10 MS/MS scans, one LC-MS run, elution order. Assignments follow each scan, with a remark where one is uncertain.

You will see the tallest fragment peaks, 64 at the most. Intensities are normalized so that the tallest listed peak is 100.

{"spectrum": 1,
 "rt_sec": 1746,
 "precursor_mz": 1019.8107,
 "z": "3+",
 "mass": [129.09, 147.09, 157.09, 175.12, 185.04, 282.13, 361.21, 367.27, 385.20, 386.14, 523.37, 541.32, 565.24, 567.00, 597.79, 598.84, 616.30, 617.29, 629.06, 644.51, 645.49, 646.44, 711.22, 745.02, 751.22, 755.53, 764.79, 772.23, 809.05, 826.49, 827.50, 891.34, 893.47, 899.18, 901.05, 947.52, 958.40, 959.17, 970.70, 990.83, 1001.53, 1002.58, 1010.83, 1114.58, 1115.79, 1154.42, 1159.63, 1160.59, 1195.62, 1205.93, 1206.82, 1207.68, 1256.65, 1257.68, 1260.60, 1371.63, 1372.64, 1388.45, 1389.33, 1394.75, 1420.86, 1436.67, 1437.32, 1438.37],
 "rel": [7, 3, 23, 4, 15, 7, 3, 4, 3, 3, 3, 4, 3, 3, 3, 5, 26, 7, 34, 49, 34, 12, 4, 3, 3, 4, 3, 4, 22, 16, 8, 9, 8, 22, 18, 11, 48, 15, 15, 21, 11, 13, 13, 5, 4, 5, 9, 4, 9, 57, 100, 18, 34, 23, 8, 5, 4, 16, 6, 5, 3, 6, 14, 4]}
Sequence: SPPPETSSSSTSDPVTKDPPDAPSTSESIR with an M+1 precursor (90%)
Peak labels: a2 or y1-H2O (157.09), y1 (175.12), b2 (185.04), b3 (282.13), b4-H2O (361.21), y12²⁺ (629.06), y17²⁺ (899.18), b18²⁺ (901.05), y9 (947.52), y28³⁺ (958.40), y11 (1159.63), y11 13C (1160.59), y12 (1256.65), y12 13C (1257.68), b13 (1260.60), y13 (1371.63), y13 13C (1372.64), y27²⁺ (1388.45), y28²⁺ (1436.67)

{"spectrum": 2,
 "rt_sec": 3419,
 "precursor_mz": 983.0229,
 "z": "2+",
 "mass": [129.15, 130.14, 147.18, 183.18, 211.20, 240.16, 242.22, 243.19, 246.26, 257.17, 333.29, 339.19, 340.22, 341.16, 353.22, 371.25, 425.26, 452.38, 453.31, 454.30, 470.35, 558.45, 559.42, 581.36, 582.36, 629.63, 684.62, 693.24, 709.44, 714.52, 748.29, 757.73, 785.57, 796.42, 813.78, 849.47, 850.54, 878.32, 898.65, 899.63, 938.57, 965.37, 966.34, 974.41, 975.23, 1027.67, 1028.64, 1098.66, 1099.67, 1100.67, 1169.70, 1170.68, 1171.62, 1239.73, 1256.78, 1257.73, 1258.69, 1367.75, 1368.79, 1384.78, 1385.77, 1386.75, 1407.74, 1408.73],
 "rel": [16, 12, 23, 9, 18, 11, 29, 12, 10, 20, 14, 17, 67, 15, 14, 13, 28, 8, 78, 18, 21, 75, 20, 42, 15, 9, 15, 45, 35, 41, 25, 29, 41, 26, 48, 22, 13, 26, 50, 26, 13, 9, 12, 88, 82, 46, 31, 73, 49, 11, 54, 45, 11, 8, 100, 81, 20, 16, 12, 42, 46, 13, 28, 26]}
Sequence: PVQMQ(+0.98)QPGAELVKPGASVK (25%); or PVQ(+0.98)MQQPGAELVKPGASVK (10%); or PVQMQQ(+0.98)PGAELVKPGASVK (10%); or other (55%)
Peak labels, assuming the first: y1-H2O (129.15), y1 (147.18), y2 (246.26), y3 (333.29), y6 (558.45), y6 13C (559.42), y8 (785.57), b8-H2O (849.47), y9 (898.65), y9 13C (899.63), b9 (938.57), parent-H2O²⁺ (974.41), y10 (1027.67), y10 13C (1028.64), y11 (1098.66), y11 13C (1099.67), b13 (1407.74), b13 13C (1408.73)

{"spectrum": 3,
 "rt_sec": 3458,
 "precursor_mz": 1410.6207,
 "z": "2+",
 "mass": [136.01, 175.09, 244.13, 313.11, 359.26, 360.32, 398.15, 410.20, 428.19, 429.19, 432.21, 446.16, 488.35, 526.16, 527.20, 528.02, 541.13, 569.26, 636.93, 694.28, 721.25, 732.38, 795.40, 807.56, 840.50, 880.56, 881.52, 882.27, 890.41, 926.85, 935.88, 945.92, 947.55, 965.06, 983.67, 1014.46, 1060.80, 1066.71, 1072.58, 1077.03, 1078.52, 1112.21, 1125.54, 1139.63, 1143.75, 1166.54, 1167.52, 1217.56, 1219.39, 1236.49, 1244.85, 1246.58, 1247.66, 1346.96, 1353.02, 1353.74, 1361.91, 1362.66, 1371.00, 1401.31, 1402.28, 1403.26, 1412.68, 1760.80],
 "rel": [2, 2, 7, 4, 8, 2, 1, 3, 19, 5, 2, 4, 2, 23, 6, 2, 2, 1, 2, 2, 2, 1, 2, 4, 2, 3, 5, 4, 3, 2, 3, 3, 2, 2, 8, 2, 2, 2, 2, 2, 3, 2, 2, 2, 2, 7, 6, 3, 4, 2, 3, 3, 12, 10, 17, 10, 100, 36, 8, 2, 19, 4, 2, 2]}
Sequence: RSS(+79.97)DPALTGLSTSVSDNNFSSEEPSR (65%); or RS(+79.97)SDPALTGLSTSVSDNNFSSEEPSR (35%)
Peak labels, assuming the first: y1 (175.09), b3-H3PO4 (313.11), y3 (359.26), y3 13C (360.32), b4-H3PO4 (428.19), b4-H3PO4 13C (429.19), y4 (488.35), b4 (526.16), b4 13C (527.20), b6 (694.28), b7 (807.56), a8 (880.56), b8-H2O (890.41), b9-H2O (947.55), b10 (1078.52), y10 (1166.54), y10 13C (1167.52), b13 (1353.74), parent-H3PO4²⁺ (1361.91)

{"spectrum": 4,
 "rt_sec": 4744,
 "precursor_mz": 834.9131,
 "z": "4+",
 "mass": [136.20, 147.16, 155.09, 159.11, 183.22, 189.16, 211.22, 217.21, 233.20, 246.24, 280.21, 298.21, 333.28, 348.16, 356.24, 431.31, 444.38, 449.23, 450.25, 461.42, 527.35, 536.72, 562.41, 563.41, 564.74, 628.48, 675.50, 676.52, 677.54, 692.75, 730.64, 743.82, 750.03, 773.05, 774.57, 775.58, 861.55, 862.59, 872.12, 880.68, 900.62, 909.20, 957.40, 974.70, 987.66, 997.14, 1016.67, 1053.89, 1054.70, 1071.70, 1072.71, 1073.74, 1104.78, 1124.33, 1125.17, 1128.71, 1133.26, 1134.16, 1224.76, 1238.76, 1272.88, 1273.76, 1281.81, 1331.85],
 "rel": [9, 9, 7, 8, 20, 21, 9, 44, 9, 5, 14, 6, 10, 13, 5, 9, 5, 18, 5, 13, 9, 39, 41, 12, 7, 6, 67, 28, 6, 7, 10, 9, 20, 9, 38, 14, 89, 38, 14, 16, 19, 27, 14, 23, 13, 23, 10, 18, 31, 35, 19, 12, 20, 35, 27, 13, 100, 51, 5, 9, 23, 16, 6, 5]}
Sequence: SEMTPEELQKREEEEFNTGPLSVLTQSVK with an M+1 precursor (85%); or other (15%)
Peak labels: y1 (147.16), a2 (189.16), b2 (217.21), y2 (246.24), y3 (333.28), b3 (348.16), y8²⁺ or b4-H2O (431.31), y4-NH3 (444.38), b4 (449.23), b4 13C (450.25), y4 (461.42), y10²⁺ (536.72), y5 (562.41), y5 13C (563.41), y6 (675.50), y6 13C (676.52), y7 (774.57), y7 13C (775.58), y8 (861.55), y8 13C (862.59), y9 (974.70), b16²⁺ or y26³⁺ (997.14), y10 (1071.70), y10 13C (1072.71), b18²⁺ (1104.78), b19-H2O²⁺ (1124.33), y11 (1128.71), b19²⁺ (1133.26), b22-H2O²⁺ (1272.88), b22²⁺ (1281.81)

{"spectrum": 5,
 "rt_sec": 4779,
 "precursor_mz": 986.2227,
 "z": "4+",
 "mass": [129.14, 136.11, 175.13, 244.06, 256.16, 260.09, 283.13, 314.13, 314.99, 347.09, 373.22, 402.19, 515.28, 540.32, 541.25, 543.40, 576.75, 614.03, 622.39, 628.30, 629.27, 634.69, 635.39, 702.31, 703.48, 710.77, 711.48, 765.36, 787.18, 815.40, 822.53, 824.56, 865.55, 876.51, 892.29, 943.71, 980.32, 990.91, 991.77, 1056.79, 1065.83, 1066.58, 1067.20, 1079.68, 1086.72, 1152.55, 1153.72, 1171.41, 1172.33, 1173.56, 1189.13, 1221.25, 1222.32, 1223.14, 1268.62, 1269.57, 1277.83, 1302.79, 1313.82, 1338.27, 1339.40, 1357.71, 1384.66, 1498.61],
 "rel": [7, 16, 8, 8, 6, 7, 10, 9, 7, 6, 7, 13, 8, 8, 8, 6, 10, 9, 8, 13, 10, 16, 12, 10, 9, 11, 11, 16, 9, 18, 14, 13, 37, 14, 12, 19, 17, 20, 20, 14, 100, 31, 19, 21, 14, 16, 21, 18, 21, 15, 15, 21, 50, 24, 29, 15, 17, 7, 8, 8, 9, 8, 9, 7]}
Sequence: VRPVYNFFECENPSEPFGASVTIDGVTYGSGTASSKK with an M+1 precursor (90%)
Peak labels: imm. Y (136.11), b2 (256.16), b9²⁺ (576.75), b10²⁺ (628.30), y22³⁺ (710.77), b6-H2O (711.48), y8 (765.36), y25³⁺ (815.40), y9 (822.53), b7 (876.51), y20²⁺ (943.71), b18²⁺ or y22-H2O²⁺ (1056.79), y22²⁺ (1065.83), y11 (1086.72), b9 (1152.55), y25²⁺ (1222.32), y14 (1357.71), b11 (1384.66), b12 (1498.61)

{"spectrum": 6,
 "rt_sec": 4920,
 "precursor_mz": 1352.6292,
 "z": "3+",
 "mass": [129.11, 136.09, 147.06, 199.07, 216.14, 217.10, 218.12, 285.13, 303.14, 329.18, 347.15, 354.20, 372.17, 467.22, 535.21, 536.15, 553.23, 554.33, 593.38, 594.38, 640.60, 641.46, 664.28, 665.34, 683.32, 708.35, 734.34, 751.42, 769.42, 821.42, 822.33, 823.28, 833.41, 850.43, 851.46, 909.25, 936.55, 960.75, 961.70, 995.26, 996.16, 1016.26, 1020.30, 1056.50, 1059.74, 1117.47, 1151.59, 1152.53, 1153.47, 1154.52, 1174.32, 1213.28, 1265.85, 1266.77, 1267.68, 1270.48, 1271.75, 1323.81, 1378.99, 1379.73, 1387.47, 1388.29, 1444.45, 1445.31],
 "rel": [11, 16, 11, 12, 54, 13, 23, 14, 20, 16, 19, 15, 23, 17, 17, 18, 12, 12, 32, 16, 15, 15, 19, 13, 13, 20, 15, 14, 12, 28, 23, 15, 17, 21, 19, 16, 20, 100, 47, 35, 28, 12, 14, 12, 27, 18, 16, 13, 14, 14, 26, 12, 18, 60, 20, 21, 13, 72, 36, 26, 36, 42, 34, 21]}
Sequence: SQSSYESVTSIIQNGQNDQGDRQPEEQ(+0.98)LDLDFVEAK (30%); or SQSSYESVTSIIQNGQNDQGDRQ(+0.98)PEEQLDLDFVEAK (25%); or SQSSYESVTSIIQNGQNDQ(+0.98)GDRQPEEQLDLDFVEAK (20%); or SQSSYESVTSIIQN(+0.98)GQNDQGDRQPEEQLDLDFVEAK (10%); or other (15%)
Peak labels, assuming the first: y1-H2O (129.11), imm. Y (136.09), y1 (147.06), b2-NH3 (199.07), b2 (216.14), y2 (218.12), b3-H2O (285.13), b3 (303.14), y3-H2O (329.18), y3 (347.15), b4-H2O (372.17), b5-H2O (535.21), b5-NH3 (536.15), b5 (553.23), y5 (593.38), y5 13C (594.38), b6-H2O (664.28), y6 (708.35), b7 (769.42), y7 (821.42), b8-H2O (850.43), y8 (936.55), b10 (1056.50), y18²⁺ (1059.74), y19²⁺ (1117.47), b11-H2O (1151.59), y20²⁺ (1174.32), y22²⁺ (1266.77), y23²⁺ (1323.81), y24²⁺ (1387.47), y25²⁺ (1444.45)

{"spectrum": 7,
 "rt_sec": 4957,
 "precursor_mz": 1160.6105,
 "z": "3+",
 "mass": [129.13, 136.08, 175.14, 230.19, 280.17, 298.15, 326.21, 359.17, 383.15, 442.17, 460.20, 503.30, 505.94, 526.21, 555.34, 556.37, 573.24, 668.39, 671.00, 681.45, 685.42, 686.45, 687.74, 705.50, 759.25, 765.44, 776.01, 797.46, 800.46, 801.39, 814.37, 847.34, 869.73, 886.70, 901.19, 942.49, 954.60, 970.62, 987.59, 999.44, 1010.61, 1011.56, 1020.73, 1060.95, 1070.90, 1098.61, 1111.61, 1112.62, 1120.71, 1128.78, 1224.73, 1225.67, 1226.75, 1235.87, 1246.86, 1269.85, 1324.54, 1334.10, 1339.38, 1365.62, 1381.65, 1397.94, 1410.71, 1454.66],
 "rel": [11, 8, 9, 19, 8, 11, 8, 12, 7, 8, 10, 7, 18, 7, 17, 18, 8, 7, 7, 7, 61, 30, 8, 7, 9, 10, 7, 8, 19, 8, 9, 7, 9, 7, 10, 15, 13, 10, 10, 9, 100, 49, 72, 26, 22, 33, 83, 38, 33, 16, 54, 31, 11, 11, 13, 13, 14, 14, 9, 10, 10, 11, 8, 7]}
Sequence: TQETILQQRPSVFQGTN(-17.03)GTSVITPLDPTAQLR (50%); or TQETILQQRPSVFQ(-17.03)GTNGTSVITPLDPTAQLR (15%); or other (35%)
Peak labels, assuming the first: y1 (175.14), b2 (230.19), b3 (359.17), b4-H2O (442.17), b4 (460.20), y9²⁺ (505.94), b5-H2O (555.34), y10²⁺ or b5-NH3 (556.37), b5 (573.24), y6 (685.42), b7-NH3 (797.46), y7 (800.46), y7 13C (801.39), b7 (814.37), b8 (942.49), y9 (1010.61), y9 13C (1011.56), b9 (1098.61), y10 (1111.61), y10 13C (1112.62), b21²⁺ (1128.78), y11 (1224.73), y11 13C (1225.67), b23²⁺ (1235.87), y24²⁺ (1269.85), y25²⁺ (1334.10), b12 (1381.65), y26²⁺ (1397.94), y13 (1410.71), y27²⁺ (1454.66)

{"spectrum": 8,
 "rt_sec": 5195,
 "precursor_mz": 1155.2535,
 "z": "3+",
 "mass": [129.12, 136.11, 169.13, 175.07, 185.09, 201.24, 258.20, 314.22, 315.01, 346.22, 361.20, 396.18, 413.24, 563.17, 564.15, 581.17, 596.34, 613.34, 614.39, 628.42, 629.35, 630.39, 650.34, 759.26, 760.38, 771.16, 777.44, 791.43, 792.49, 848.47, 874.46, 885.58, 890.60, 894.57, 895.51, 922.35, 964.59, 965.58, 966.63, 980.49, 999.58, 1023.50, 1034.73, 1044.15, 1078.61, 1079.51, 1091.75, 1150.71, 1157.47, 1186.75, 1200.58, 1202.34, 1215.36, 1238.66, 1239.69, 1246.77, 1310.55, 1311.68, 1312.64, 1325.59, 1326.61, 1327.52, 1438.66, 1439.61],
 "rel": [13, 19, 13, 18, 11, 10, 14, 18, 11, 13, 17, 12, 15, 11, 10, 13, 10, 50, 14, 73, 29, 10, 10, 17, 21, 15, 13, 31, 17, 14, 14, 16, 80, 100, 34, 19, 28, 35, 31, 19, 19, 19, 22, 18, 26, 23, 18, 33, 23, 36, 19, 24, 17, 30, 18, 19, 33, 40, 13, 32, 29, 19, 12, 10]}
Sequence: YECANPVAWPHSQLPSSLSTSELAPALPAVAQK with an M+1 precursor (90%)
Peak labels: y1-H2O (129.12), imm. Y (136.11), y3 (346.22), b3 (396.18), b5-H2O (563.17), b5 (581.17), y6-NH3 (596.34), y6 (613.34), y6 13C (614.39), b7-H2O (759.26), b7-NH3 (760.38), b8 (848.47), y18²⁺ (885.58), y9 (894.57), y9 13C (895.51), y10 (965.58), y29³⁺ (999.58), y30³⁺ (1023.50), b19²⁺ (1034.73), y11 (1078.61), y24²⁺ (1215.36)

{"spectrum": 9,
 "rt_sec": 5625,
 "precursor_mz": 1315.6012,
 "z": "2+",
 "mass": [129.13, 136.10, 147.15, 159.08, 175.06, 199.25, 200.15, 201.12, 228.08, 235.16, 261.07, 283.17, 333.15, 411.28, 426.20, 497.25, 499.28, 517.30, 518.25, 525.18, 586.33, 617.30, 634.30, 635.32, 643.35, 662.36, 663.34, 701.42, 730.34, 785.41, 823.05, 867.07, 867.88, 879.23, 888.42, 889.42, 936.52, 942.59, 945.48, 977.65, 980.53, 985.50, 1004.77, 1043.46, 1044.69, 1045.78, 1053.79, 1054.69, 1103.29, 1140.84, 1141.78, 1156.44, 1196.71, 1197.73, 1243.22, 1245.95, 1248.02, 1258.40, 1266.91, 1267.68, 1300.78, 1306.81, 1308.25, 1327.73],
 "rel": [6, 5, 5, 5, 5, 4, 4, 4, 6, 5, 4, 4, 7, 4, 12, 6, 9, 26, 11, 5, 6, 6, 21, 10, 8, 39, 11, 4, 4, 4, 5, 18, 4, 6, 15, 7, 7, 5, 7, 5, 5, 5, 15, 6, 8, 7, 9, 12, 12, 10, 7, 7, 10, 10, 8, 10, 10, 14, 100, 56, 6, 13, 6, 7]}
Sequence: YFDVHPEPAASLFLNTSGS(+79.97)PSWK (70%); or YFDVHPEPAASLFLNTS(+79.97)GSPSWK (25%)
Peak labels, assuming the first: y1-H2O (129.13), y1 (147.15), imm. W (159.08), a2 (283.17), y2 (333.15), b3 (426.20), a4 (497.25), y4-H2O (499.28), y4 (517.30), y4 13C (518.25), b4 (525.18), y5-H3PO4 (586.33), a5 (634.30), y6-H3PO4 (643.35), b5 (662.36), b5 13C (663.34), y7-H3PO4 (730.34), y16-H3PO4²⁺ (823.05), b7 (888.42), b7 13C (889.42), y9-H3PO4 (945.48), b8 (985.50), y19-H3PO4²⁺ (1004.77), y9 (1043.46), y19-H2O²⁺ (1044.69), y19²⁺ (1053.79), y20²⁺ (1103.29), y10 (1156.44), b11-H2O (1196.71), parent-H3PO4²⁺ (1266.91), parent-H2O²⁺ (1306.81), b12 (1327.73)

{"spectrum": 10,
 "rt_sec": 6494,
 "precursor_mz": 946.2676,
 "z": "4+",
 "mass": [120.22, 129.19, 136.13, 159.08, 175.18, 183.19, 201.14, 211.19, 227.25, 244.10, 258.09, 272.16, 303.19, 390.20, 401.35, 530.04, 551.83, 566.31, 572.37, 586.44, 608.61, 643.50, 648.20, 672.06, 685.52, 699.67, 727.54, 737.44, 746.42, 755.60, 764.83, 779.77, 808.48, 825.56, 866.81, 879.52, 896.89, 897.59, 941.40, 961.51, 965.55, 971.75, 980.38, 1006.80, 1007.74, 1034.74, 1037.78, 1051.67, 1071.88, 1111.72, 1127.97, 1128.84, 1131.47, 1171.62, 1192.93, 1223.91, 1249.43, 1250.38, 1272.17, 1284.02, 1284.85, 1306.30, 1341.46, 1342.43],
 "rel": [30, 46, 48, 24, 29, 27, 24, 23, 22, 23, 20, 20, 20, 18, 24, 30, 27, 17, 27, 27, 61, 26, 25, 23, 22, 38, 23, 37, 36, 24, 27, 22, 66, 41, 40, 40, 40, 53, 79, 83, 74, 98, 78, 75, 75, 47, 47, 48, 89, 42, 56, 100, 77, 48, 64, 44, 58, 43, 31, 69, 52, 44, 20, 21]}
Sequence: SREIFLSQPILLELEAPLKICGDIHGQYTDLLR with an M+1 precursor (99%)
Peak labels: imm. F (120.22), imm. Y (136.13), y1 (175.18), y3²⁺ (201.14), b2-NH3 (227.25), b2 (244.10), y3 (401.35), b9²⁺ (530.04), y9²⁺ (551.83), b10²⁺ (586.44), y10²⁺ (608.61), y17³⁺ (648.20), y18³⁺ (672.06), b12²⁺ (699.67), b6 (746.42), b20³⁺ (764.83), b8 (961.51), y8 (965.55), y17²⁺ (971.75), y19²⁺ (1071.88), y20²⁺ or b30³⁺ (1127.97), b10 (1171.62), y21²⁺ (1192.93), y22²⁺ (1249.43), b23²⁺ (1284.02)

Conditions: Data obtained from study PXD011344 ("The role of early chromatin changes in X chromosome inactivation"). The sample was sourced from Mus musculus. Sample details: strain: TX1072 female embryonic stem cell line or derived clone; material: embryonic stem cell nuclear extract; extract: anti-FLAG immunoprecipitation, on-bead digest. The proteins were cleaved with trypsin. Acquisition details: instrument Orbitrap Fusion, fragmentation HCD. Expect fragment mass errors of up to 0.5 m/z.